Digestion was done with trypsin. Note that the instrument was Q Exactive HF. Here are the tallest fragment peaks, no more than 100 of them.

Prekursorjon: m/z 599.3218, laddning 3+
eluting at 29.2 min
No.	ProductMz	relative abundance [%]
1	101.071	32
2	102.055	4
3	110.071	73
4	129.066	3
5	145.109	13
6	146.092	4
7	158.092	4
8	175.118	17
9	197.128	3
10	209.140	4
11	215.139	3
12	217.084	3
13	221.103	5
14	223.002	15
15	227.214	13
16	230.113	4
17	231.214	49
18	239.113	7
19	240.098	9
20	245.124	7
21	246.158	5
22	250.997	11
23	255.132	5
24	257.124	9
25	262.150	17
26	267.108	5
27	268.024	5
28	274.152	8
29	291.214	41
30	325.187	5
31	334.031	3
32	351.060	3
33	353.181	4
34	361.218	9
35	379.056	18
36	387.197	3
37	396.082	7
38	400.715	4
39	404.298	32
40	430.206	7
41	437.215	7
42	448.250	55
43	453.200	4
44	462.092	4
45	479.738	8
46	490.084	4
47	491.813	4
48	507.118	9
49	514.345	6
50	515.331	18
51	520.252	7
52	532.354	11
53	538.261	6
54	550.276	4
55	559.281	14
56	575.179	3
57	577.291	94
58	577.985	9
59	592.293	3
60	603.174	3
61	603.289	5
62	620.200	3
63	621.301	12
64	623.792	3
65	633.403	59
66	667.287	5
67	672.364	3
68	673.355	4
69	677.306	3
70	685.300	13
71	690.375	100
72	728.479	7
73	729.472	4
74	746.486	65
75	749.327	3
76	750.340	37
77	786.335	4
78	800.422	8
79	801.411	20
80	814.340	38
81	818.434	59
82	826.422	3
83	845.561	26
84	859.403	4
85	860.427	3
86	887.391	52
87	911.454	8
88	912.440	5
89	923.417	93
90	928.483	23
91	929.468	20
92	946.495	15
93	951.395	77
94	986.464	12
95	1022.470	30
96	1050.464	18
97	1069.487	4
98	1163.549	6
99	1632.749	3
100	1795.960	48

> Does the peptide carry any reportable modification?
Yes, the following: an iTRAQ 4-plex tag on the N-terminus, oxidation on M4 and an iTRAQ 4-plex tag on K12.

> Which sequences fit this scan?
(itraq4)-EYTM(ox)EHVLTQLK(itraq4), confident, 99%

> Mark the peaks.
[(101.071, "imm. Q"), (102.055, "imm. E"), (110.071, "imm. H"), (145.109, "intact tag"), (246.158, "a1"), (274.152, "b1"), (291.214, "y1"), (404.298, "y2"), (437.215, "b2"), (491.813, "y7^2"), (514.345, "y3-H2O"), (515.331, "y3-NH3"), (520.252, "b3-H2O"), (532.354, "y3"), (538.261, "b3"), (577.985, "parent-CH4SO^3"), (621.301, "b4-CH4SO"), (623.792, "b9-H2O^2"), (633.403, "y4"), (667.287, "b4-H2O"), (685.300, "b4"), (728.479, "y5-H2O"), (746.486, "y5"), (750.340, "b5-CH4SO"), (814.340, "b5"), (845.561, "y6"), (951.395, "b6"), (986.464, "b7-CH4SO"), (1022.470, "a7"), (1050.464, "b7"), (1163.549, "b8")]

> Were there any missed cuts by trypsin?
Zero missed sites.

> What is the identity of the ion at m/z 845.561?
It is y6 at m/z 845.561: the last 6 residues (VLTQLK), charge 1+.

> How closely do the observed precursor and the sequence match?
Using the theoretical m/z of 599.3216, one obtains an error of +0.3 ppm.